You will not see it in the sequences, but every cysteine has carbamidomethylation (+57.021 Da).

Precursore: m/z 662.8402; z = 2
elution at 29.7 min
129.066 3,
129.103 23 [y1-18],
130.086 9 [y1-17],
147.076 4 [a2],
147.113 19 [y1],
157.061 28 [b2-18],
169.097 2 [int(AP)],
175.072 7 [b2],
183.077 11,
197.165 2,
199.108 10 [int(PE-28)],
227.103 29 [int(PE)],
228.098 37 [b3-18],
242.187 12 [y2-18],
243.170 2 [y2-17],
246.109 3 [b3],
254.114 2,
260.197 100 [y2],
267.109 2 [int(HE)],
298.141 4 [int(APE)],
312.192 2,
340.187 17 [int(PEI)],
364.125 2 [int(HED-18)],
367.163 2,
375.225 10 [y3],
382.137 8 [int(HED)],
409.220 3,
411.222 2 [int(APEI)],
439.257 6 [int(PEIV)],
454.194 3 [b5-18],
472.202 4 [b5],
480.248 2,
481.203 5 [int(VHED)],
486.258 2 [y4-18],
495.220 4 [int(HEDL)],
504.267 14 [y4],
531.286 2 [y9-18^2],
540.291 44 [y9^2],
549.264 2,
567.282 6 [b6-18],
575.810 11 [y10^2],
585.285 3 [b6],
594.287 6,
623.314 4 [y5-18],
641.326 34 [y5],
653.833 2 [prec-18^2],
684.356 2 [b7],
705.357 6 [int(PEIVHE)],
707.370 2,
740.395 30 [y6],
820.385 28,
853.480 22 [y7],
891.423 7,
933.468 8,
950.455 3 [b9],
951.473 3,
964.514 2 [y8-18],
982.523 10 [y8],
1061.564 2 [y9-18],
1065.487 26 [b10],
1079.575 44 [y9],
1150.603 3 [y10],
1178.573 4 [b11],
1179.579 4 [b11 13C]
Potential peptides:
- SSAPEIVHEDLK | firm, 99%
Modified residues: none; Elemental formula: C57H93N15O21; Calculated mass: 1323.6670 Da; Error: -0.9 ppm; Intensity explained: 88%; From protein: Cyclin-dependent kinase 16 (CDK16, Q00536); Position in protein: 64-75; Taxon: Homo sapiens; Neutral mass: 1323.666 Da; Residues the ladder does not order: none

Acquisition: Organism(s): Homo sapiens. The method of fragmentation was HCD.